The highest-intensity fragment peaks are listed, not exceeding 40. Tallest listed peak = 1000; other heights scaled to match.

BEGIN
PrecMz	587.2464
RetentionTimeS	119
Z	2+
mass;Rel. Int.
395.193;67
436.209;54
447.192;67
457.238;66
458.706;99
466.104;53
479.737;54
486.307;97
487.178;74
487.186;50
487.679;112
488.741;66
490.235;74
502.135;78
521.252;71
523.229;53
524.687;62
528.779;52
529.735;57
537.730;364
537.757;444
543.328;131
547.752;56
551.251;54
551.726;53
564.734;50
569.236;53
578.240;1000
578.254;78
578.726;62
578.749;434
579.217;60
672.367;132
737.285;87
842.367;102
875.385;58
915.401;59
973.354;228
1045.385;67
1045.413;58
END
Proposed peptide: EEY(ph)EGPNKK (prob. 80%)
Neutral mass: 1172.478 Da
Matched peaks:
* 486.307 = y4
* 543.328 = y5
* 578.240 = precursor-H2O^2+
* 578.726 = precursor-NH3^2+
* 672.367 = y6
* 915.401 = y7

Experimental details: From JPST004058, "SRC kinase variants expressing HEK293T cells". Origin (species): Homo sapiens. Recorded for this sample: strain: HEK293T; material: cell lysate; extract: TiO2 phosphopeptide enrichment. Digest: trypsin.